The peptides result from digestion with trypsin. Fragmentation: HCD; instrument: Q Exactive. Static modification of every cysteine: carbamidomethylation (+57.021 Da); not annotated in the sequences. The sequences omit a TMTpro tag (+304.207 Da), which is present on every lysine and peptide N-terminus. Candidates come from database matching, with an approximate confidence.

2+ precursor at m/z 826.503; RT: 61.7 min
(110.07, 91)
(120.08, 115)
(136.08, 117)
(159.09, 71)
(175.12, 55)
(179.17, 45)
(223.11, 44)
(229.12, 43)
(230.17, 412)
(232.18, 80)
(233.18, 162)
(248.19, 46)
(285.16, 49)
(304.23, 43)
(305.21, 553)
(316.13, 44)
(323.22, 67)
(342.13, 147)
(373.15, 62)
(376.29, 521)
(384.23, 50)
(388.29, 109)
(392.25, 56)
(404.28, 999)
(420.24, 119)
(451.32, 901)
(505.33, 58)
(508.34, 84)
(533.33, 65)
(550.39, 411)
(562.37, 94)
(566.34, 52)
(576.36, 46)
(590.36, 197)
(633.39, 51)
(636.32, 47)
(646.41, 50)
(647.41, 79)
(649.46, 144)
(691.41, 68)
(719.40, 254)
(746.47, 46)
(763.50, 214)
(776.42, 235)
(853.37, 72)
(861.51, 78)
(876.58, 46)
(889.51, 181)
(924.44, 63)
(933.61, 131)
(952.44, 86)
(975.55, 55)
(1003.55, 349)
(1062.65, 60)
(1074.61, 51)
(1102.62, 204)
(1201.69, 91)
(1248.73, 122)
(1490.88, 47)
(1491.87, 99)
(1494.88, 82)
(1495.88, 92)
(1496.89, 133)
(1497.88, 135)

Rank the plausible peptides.
VWEGLNVVK
Probability: 99%
Next best: nothing close

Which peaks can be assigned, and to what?
| m/z | ion |
|---|---|
| 159.09 | imm. W |
| 285.16 | GLN internal |
| 305.21 | whole tag |
| 316.13 | WE internal |
| 373.15 | WEG internal |
| 376.29 | a1 |
| 384.23 | GLNV internal |
| 404.28 | b1 |
| 451.32 | y1 |
| 550.39 | y2 |
| 562.37 | a2 |
| 590.36 | b2 |
| 649.46 | y3 |
| 691.41 | a3 |
| 719.40 | b3 |
| 746.47 | y4-NH3 |
| 763.50 | y4 |
| 776.42 | b4 |
| 861.51 | a5 |
| 876.58 | y5 |
| 889.51 | b5 |
| 933.61 | y6 |
| 975.55 | a6 |
| 1003.55 | b6 |
| 1062.65 | y7 |
| 1102.62 | b7 |
| 1201.69 | b8 |
| 1248.73 | y8 |

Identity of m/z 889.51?
m/z 889.51 corresponds to b5, i.e. the first 5 residues (VWEGL), charge 1+.

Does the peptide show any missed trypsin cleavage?
None were missed.

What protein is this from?
Putative nucleoside diphosphate kinase (NME2P1, O60361), residues 62 to 70; the same sequence is also encoded elsewhere (other genes: 2).